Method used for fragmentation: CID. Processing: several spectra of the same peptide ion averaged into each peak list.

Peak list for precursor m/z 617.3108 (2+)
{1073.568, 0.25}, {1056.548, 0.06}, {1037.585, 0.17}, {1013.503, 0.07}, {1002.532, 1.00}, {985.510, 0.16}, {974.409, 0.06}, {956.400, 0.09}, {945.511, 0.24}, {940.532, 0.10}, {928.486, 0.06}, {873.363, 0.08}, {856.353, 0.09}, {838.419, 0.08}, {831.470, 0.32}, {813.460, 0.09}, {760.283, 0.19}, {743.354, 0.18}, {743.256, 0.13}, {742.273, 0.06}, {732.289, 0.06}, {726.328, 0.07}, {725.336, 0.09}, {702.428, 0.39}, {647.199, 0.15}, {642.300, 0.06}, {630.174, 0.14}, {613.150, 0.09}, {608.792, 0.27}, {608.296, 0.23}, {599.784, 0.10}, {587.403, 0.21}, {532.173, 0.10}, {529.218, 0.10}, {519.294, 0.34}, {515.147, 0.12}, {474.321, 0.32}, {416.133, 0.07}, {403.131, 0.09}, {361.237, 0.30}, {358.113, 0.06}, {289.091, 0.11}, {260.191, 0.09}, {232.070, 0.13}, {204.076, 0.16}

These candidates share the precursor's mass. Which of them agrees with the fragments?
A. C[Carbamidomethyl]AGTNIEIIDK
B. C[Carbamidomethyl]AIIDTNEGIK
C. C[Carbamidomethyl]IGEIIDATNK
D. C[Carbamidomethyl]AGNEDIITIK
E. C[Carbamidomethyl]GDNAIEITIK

Chosen: D (C[Carbamidomethyl]AGNEDIITIK). A count of matched b and y ions gives 5 for A, 5 for B, 1 for C, 17 for D and 7 for E.

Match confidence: very high
Identified fragments: 204.076: a2; 232.070: b2; 260.191: y2; 289.091: b3; 361.237: y3; 403.131: b4; 416.133: GNED internal; 474.321: y4; 515.147: b5-NH3; 532.173: b5; 587.403: y5; 608.296: p-H2O++; 608.792: p-NH3++; 630.174: b6-NH3; 647.199: b6; 702.428: y6; 732.289: a7; 742.273: b7-H2O; 743.256: b7-NH3; 760.283: b7; 813.460: y7-H2O; 831.470: y7; 873.363: b8; 928.486: y8-NH3; 945.511: y8; 956.400: b9-H2O; 974.409: b9; 985.510: y9-NH3; 1002.532: y9; 1056.548: y10-NH3; 1073.568: y10